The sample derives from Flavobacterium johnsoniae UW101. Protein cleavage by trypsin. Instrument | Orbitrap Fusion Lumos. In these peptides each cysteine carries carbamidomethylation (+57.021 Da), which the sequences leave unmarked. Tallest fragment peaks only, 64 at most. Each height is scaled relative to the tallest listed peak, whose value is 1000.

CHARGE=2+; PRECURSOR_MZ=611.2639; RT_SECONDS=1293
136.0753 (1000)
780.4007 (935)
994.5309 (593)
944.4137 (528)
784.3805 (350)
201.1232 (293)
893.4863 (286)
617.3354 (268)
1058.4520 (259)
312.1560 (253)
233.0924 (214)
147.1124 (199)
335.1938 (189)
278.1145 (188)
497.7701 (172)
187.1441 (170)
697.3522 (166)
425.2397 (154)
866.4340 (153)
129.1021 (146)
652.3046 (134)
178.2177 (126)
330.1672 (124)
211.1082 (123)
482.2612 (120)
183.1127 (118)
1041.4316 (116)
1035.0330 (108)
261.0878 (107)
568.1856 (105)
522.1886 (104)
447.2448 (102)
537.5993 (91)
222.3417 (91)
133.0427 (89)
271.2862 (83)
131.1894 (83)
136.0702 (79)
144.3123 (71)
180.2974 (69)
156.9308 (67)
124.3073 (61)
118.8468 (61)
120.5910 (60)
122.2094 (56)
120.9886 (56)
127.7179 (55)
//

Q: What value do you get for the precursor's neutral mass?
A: 1220.513 Da, the result of (m/z minus 1.00728) times 2.

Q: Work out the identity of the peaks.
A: y1+ +K 147.11 | y3+ +ST 335.19 | y4+ +F 482.26 | y6+ +NT 697.35 | y7+ +S 784.38 | y8+ +C 944.41 | y9+ +N 1058.45 | b2+ +YN 278.11 | y1-H2O+ 129.10 | y9-NH3+ 1041.43 | b2-NH3+ 261.09 | Imm-C(cam) 133.04 | Imm-Y 136.08

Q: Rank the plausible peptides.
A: YNCSNTFSTK
Chance of being right: 99%
Further peaks fit a co-eluting peptide: EVTIYQEGRK [z=2] - b3+ 330.17 | y5+ 617.34 | y6+ 780.40 | y7+ 893.49 | y8+ 994.53